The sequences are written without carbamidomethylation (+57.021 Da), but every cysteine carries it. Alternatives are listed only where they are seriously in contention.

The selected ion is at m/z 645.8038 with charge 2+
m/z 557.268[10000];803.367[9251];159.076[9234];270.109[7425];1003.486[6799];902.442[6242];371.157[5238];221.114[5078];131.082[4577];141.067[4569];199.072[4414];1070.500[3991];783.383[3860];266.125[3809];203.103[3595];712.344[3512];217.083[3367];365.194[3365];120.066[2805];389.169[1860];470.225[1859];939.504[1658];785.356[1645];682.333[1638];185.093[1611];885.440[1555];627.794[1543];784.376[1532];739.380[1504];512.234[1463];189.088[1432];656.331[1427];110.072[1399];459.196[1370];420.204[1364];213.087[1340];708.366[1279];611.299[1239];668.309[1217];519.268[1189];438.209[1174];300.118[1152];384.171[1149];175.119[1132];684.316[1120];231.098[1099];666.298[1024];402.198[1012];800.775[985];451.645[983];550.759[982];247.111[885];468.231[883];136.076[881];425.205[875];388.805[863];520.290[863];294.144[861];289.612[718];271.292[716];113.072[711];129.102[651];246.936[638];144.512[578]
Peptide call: ASETVM(ox)VHQATT
How sure: 99%
Modifications: oxidation on M6 | Monoisotopic mass: 1289.5922 Da | Protein: Sushi domain-containing protein 6 (SUSD6, Q92537) | Order not fixed by the main ion series: A1-S2, Q9-A10
Fragment matches:
110.072 → Imm-H
120.066 → y1
131.082 → a2
141.067 → b2-H2O
159.076 → b2
189.088 → internal SE-CO
199.072 → internal SE-H2O
203.103 → y2-H2O
213.087 → internal ET-H2O
217.083 → internal SE
221.114 → y2
231.098 → internal ET
247.111 → internal VM(ox)
266.125 → internal HQ
270.109 → b3-H2O
365.194 → internal VHQ
371.157 → b4-H2O
384.171 → internal M(ox)VH
389.169 → b4
402.198 → y4-H2O
420.204 → y4
438.209 → internal HQAT
470.225 → b5-H2O
557.268 → y5
656.331 → y6
785.356 → y7-H2O
803.367 → y7
902.442 → y8
1003.486 → y9
1070.500 → b10

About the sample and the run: Sample organism: Homo sapiens. Fragmentation: HCD.